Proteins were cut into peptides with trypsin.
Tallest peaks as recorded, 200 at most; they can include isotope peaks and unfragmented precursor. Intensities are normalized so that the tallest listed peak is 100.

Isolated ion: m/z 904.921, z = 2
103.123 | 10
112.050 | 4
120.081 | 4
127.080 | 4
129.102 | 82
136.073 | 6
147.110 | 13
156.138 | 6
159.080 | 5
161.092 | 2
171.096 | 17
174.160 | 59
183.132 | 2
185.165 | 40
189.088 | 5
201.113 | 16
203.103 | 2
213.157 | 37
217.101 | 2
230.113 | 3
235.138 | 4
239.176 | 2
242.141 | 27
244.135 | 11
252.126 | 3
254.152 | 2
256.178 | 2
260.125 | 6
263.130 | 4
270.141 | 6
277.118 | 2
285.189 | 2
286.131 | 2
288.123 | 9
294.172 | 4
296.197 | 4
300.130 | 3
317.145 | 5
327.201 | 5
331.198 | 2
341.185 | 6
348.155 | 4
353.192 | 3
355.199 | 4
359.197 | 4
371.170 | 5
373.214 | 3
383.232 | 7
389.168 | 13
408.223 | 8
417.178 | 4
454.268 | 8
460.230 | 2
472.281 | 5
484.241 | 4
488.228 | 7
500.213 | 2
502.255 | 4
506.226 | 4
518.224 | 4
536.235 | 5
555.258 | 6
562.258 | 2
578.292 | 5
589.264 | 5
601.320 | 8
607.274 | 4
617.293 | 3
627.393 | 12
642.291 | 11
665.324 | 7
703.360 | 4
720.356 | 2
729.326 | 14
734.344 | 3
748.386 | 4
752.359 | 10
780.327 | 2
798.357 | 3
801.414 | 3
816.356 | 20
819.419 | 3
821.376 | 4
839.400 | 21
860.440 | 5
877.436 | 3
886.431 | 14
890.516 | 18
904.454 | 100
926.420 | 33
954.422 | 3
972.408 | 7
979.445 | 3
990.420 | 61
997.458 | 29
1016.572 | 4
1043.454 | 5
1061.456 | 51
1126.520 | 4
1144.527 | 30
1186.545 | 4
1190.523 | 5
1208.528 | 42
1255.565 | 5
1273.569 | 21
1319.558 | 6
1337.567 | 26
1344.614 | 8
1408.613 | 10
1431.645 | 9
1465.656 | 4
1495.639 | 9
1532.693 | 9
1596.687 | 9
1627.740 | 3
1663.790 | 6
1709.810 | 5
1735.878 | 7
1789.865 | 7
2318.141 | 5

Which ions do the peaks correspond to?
[(408.22, "y3"), (555.26, "y4"), (642.29, "y5"), (729.33, "y6"), (816.36, "y7"), (990.42, "y9"), (1061.46, "y10"), (1208.53, "y11"), (1337.57, "y12"), (1408.61, "y13"), (1495.64, "y14"), (1596.69, "y15"), (213.16, "b2"), (472.28, "b5"), (601.32, "b6"), (748.39, "b7"), (819.42, "b8"), (129.10, "y1-H2O"), (578.29, "y5-CH4SO"), (665.32, "y6-CH4SO"), (752.36, "y7-CH4SO"), (926.42, "y9-CH4SO"), (972.41, "y9-H2O"), (997.46, "y10-CH4SO"), (1043.45, "y10-H2O"), (1144.53, "y11-CH4SO"), (1190.52, "y11-H2O"), (1273.57, "y12-CH4SO"), (1319.56, "y12-H2O"), (1344.61, "y13-CH4SO"), (1431.65, "y14-CH4SO"), (1532.69, "y15-CH4SO"), (296.20, "b3-H2O"), (383.23, "b4-H2O"), (454.27, "b5-H2O"), (801.41, "b8-H2O"), (185.17, "a2"), (260.13, "internal-TSA"), (348.16, "internal-AEF"), (389.17, "internal-TSAE"), (120.08, "immonium F")]

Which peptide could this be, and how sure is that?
{"IVTSAEFASSSSSM(ox)NFK": 0.99}

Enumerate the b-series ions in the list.
b2, b5, b6, b7 and b8.